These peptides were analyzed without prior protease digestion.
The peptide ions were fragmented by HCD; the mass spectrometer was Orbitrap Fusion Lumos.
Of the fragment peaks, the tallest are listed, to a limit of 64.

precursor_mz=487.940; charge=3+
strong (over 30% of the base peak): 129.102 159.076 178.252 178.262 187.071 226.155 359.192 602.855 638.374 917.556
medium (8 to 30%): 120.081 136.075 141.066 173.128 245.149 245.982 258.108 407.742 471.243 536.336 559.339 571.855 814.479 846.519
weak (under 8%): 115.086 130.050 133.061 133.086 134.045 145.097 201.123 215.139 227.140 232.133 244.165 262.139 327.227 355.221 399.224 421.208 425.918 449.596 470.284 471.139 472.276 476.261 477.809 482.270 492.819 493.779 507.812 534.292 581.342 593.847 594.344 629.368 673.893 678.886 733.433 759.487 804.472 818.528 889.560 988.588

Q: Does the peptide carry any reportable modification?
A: None to report.

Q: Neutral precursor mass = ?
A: Computed: 1460.798 Da. Method: (m/z − 1.00728) × 3.

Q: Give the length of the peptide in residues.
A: 13 residues.

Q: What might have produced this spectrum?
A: DAASYVRKVIPKD
Assignment confidence: very high

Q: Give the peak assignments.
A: y1 = 134.05, Imm-Y = 136.08, a2 = 159.08, b2 = 187.07, internal PK = 226.16, b3 = 258.11, y2 = 262.14, y3 = 359.19, internal ASYV = 421.21, y11^3+ = 425.92, y12^3+ = 449.60, y4 = 472.28, y8^2+ = 477.81, y9^2+ = 559.34, y10-H2O^2+ = 593.85, y10-NH3^2+ = 594.34, y10^2+ = 602.86, y11-H2O^2+ = 629.37, y11^2+ = 638.37, y12^2+ = 673.89